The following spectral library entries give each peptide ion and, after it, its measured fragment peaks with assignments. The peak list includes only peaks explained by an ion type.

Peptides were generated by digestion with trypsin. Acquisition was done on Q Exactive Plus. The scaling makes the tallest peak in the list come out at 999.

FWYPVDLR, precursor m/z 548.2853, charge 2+
pico 86.097 intens. 226 "imm L/I"
pico 120.081 intens. 633 "imm F"
pico 136.075 intens. 252 "imm Y"
pico 159.091 intens. 121 "imm W"
pico 175.119 intens. 153 "y1+"
pico 288.202 intens. 786 "y2+"
pico 300.179 intens. 154 "y5++"
pico 306.159 intens. 668 "a2+"
pico 312.154 intens. 63 "internal PVD"
pico 334.154 intens. 825 "b2+"
pico 381.710 intens. 28 "y6++"
pico 403.230 intens. 34 "y3+"
pico 502.299 intens. 32 "y4+"
pico 581.338 intens. 20 "y5-H2O+"
pico 599.350 intens. 999 "y5+"
pico 745.383 intens. 58 "y6-NH3+"
pico 762.412 intens. 968 "y6+"
pico 948.483 intens. 88 "y7+"
Confidence in the match: 99%

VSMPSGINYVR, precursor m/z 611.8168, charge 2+
pico 86.097 intens. 358 "imm L/I"
pico 104.053 intens. 740 "imm M"
pico 136.076 intens. 90 "imm Y"
pico 157.097 intens. 39 "internal PS-CO"
pico 159.112 intens. 71 "a2+"
pico 169.097 intens. 49 "b2-H2O+"
pico 175.119 intens. 117 "y1+"
pico 185.093 intens. 71 "internal PS"
pico 187.108 intens. 188 "b2+"
pico 300.137 intens. 116 "b3-H2O+"
pico 444.239 intens. 38 "y8-H2O++"
pico 453.246 intens. 643 "y8++"
pico 518.766 intens. 125 "y9++"
pico 534.270 intens. 65 "y4-NH3+"
pico 551.292 intens. 75 "y4+"
pico 664.372 intens. 18 "y5+"
pico 721.400 intens. 144 "y6+"
pico 808.430 intens. 305 "y7+"
pico 905.483 intens. 999 "y8+"
pico 1036.523 intens. 71 "y9+"
pico 1123.555 intens. 95 "y10+"
Confidence in the match: 99%

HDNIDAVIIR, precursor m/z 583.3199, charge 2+
pico 86.097 intens. 173 "imm L/I"
pico 110.071 intens. 999 "imm H"
pico 112.086 intens. 13 "imm R-NH3"
pico 158.092 intens. 13 "y1-NH3+"
pico 175.119 intens. 169 "y1+"
pico 235.082 intens. 17 "b2-H2O+"
pico 253.093 intens. 407 "b2+"
pico 288.204 intens. 14 "y2+"
pico 349.124 intens. 99 "b3-H2O+"
pico 367.136 intens. 77 "b3+"
pico 384.262 intens. 14 "y3-NH3+"
pico 401.287 intens. 14 "y3+"
pico 480.218 intens. 68 "b4+"
pico 500.354 intens. 38 "y4+"
pico 571.391 intens. 218 "y5+"
pico 574.312 intens. 51 "precursor-H2O++"
pico 574.810 intens. 78 "precursor-NH3++"
pico 595.247 intens. 41 "b5+"
pico 666.276 intens. 17 "b6+"
pico 686.417 intens. 201 "y6+"
pico 765.359 intens. 61 "b7+"
pico 799.504 intens. 99 "y7+"
pico 896.525 intens. 18 "y8-NH3+"
pico 913.546 intens. 296 "y8+"
pico 1028.571 intens. 331 "y9+"
Confidence in the match: 99%

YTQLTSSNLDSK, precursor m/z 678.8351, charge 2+
pico 101.071 intens. 491 "imm Q"
pico 129.102 intens. 63 "y1-H2O+"
pico 136.075 intens. 625 "imm Y"
pico 147.113 intens. 66 "y1+"
pico 202.084 intens. 54 "internal SN"
pico 214.155 intens. 112 "internal QL-CO"
pico 230.113 intens. 203 "internal TQ"
pico 234.144 intens. 265 "y2+"
pico 237.123 intens. 379 "a2+"
pico 242.149 intens. 82 "internal QL"
pico 247.107 intens. 198 "b2-H2O+"
pico 265.118 intens. 192 "b2+"
pico 325.184 intens. 40 "internal TQL-H2O"
pico 331.161 intens. 21 "y3-H2O+"
pico 343.196 intens. 68 "internal TQL"
pico 349.171 intens. 144 "y3+"
pico 375.165 intens. 322 "b3-H2O+"
pico 393.175 intens. 217 "b3+"
pico 462.252 intens. 73 "y4+"
pico 478.261 intens. 39 "a4+"
pico 506.261 intens. 76 "b4+"
pico 537.774 intens. 361 "y10-H2O++"
pico 576.299 intens. 95 "y5+"
pico 589.293 intens. 20 "b5-H2O+"
pico 663.328 intens. 185 "y6+"
pico 669.828 intens. 79 "precursor-H2O++"
pico 750.361 intens. 471 "y7+"
pico 851.408 intens. 999 "y8+"
pico 946.481 intens. 67 "y9-H2O+"
pico 964.492 intens. 594 "y9+"
pico 1074.530 intens. 39 "y10-H2O+"
pico 1075.528 intens. 188 "y10-NH3+"
pico 1092.553 intens. 207 "y10+"
pico 1193.605 intens. 66 "y11+"
Confidence in the match: 99%

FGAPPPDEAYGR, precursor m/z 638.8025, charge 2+
pico 120.081 intens. 117 "imm F"
pico 136.076 intens. 33 "imm Y"
pico 141.102 intens. 43 "internal AP-CO"
pico 167.118 intens. 23 "internal PP-CO"
pico 169.097 intens. 35 "internal AP"
pico 177.102 intens. 15 "a2+"
pico 195.113 intens. 42 "internal PP"
pico 205.097 intens. 194 "b2+"
pico 276.134 intens. 71 "b3+"
pico 345.192 intens. 24 "a4+"
pico 373.185 intens. 35 "b4+"
pico 404.186 intens. 94 "y7++"
pico 452.711 intens. 596 "y8++"
pico 492.227 intens. 35 "y9-H2O++"
pico 501.238 intens. 999 "y9++"
pico 595.280 intens. 82 "y5+"
pico 710.311 intens. 32 "y6+"
pico 807.362 intens. 233 "y7+"
pico 904.414 intens. 319 "y8+"
pico 1001.468 intens. 175 "y9+"
pico 1129.518 intens. 14 "y11+"
Confidence in the match: 99%